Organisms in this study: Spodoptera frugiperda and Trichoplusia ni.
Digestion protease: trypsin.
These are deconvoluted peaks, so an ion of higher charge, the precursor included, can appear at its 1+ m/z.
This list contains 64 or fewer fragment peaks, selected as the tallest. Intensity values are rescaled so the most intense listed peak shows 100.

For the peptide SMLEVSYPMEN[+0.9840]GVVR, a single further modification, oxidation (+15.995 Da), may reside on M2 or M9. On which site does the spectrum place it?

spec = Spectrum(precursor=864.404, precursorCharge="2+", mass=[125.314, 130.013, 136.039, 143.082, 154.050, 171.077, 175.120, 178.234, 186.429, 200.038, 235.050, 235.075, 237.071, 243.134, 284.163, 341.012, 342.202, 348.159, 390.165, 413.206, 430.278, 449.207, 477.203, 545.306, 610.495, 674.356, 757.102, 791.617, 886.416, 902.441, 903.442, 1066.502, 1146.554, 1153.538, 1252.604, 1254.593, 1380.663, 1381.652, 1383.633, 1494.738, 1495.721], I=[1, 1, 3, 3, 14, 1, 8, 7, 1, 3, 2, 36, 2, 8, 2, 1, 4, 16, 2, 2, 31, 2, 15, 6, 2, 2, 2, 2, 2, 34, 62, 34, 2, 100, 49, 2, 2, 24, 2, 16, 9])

The modification is placed on M2, which gives SM[+15.9949]LEVSYPMEN[+0.9840]GVVR. M2 accounts for b2 at 235.075, b3 at 348.159 and y8 at 902.441, which M9 cannot do.

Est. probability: 99%
Fragment ions: b2-CH4SO at 171.077, y1 at 175.120, b2 at 235.075, b3-CH4SO at 284.163, internal LEV at 342.202, b3 at 348.159, b4-CH4SO at 413.206, y4 at 430.278, a4 at 449.207, b4 at 477.203, y5 at 545.306, y6 at 674.356, y8 at 902.441, y12 at 1380.663